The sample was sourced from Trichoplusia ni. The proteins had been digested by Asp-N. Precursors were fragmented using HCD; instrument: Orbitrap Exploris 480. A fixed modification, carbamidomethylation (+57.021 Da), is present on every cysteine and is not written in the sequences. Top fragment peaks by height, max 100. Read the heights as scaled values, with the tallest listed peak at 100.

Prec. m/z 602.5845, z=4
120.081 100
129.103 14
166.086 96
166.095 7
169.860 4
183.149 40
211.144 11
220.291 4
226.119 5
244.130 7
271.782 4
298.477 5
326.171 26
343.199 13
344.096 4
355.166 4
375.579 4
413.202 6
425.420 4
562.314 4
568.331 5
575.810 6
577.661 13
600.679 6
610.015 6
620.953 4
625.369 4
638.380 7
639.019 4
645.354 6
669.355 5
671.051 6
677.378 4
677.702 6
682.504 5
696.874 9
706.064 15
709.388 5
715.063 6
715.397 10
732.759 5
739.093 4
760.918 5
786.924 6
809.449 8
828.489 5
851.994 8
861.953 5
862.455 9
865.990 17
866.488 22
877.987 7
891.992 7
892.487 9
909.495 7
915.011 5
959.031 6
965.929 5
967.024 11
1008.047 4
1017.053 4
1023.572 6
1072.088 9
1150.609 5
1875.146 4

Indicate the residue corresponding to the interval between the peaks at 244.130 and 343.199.
That is a gap of 99.069, so it matches valine (V) (residue mass 99.068).

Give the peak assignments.
y1 at 166.086, b2 at 244.130, b3 at 343.199, b9 at 1150.609, b9^2 at 575.810, b11^2 at 696.874, b12^2 at 760.918, b13^2 at 809.449, b14^2 at 865.990, b14^3 at 577.661, b15^3 at 610.015, b18^2 at 1072.088, b18^3 at 715.063, b2-H2O at 226.119, b3-NH3 at 326.171, int(PI-CO) at 183.149, int(PI) at 211.144, int(PIDS) at 413.202, Imm-F at 120.081, b18^3+i at 715.397, b14^2+i at 866.488

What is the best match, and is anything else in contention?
{"DKVKWAREHLEKPIPIDSVF": "98%"}

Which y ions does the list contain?
y1.

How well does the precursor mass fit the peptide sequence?
Theoretical m/z 602.5838; mass error +1.2 ppm.

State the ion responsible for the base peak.
The peak at m/z 120.081 comes from Imm-F, that is, the immonium ion of phenylalanine.

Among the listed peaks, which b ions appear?
b2, b3, b9, b11, b12, b13, b14, b15 and b18.